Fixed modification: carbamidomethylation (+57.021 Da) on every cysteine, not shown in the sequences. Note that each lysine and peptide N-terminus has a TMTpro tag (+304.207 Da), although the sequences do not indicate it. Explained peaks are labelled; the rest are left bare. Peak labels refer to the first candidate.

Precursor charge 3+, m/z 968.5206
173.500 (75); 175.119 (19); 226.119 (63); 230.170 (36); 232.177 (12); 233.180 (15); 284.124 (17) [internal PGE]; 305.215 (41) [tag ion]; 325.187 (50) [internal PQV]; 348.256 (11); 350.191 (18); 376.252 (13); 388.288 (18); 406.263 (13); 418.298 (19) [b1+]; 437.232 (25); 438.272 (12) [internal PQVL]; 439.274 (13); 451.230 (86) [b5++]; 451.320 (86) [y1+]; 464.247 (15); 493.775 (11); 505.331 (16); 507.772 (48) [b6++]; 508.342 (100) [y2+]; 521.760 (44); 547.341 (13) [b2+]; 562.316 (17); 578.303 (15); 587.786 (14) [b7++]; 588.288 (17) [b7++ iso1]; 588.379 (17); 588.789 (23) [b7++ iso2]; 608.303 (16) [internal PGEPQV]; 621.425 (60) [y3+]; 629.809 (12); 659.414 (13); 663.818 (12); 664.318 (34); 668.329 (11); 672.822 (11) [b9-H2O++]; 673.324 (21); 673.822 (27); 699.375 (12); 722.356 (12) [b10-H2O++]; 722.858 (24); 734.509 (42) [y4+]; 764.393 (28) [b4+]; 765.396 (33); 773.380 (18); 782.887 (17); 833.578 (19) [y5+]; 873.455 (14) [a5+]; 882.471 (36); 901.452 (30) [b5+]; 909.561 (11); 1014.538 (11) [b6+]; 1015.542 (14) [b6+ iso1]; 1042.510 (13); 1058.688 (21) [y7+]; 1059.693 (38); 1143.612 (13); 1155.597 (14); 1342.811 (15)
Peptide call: IEGCHICTSVTPGEPQVLLGK, 0.99
Monoisotopic mass: 2902.5542 Da
Cleavages seen: 12 of 20
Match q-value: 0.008
Protein: Kinesin-like protein KIF21B (Kif21b, F1M5N7)
Measured neutral mass: 2902.540 Da
Residues whose order the peaks leave open: G3-C4, T8-E14, P15-Q16

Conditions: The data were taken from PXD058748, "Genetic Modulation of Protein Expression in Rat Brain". Organism(s): Rattus norvegicus. Experimental condition: material: whole brain. Enzyme: trypsin. Fragment spectra were generated by HCD and measured on Orbitrap Fusion.